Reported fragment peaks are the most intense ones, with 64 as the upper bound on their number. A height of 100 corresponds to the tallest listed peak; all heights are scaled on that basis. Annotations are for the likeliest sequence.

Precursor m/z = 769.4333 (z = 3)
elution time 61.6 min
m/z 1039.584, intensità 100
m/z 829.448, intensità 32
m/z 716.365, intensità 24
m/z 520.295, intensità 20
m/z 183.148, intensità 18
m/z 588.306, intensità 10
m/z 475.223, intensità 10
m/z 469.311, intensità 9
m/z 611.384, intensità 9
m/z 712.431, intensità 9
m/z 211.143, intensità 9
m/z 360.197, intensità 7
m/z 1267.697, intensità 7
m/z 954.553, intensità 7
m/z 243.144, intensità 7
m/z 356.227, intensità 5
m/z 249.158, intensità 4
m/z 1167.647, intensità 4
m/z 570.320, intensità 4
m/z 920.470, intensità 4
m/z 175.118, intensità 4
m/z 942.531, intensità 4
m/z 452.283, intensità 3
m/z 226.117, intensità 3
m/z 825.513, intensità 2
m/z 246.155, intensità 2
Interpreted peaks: {"175.118": "y1", "246.155": "y2", "360.197": "y3", "475.223": "y4", "588.306": "y5", "716.365": "y6", "829.448": "y7", "942.531": "y8", "1039.584": "y9", "520.295": "y9^2+", "1167.647": "y10", "243.144": "b2", "356.227": "b3", "469.311": "b4", "611.384": "b6", "712.431": "b7", "825.513": "b8", "954.553": "b9", "570.320": "b11^2+", "1267.697": "b12", "226.117": "b2-17", "452.283": "b4-17", "183.148": "PI-28 internal", "211.143": "PI internal"}
Assignment: NKIIAATIENAQPILQIDNAR
Reliability: very high, 99%
PTMs: none | Molecular formula: C100H172N30O32 | Calculated mass: 2305.2754 Da | Mass error: +1.2 ppm | Bonds covered: 17 of 20 | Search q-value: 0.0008 | From protein: Keratin, type I cytoskeletal 16 (KRT16, P08779) | Location: 176-196 | Taxon: Homo sapiens | Neutral mass: 2305.278 Da | Residues the ladder does not order: N1-K2, N10-A11

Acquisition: Source species: Homo sapiens. Conditions of this sample: material: dental calculus (archaeological); extract: SP3 protein extraction, trypsin digest. Digestion protease: trypsin. What were the spectra measured on? Q Exactive.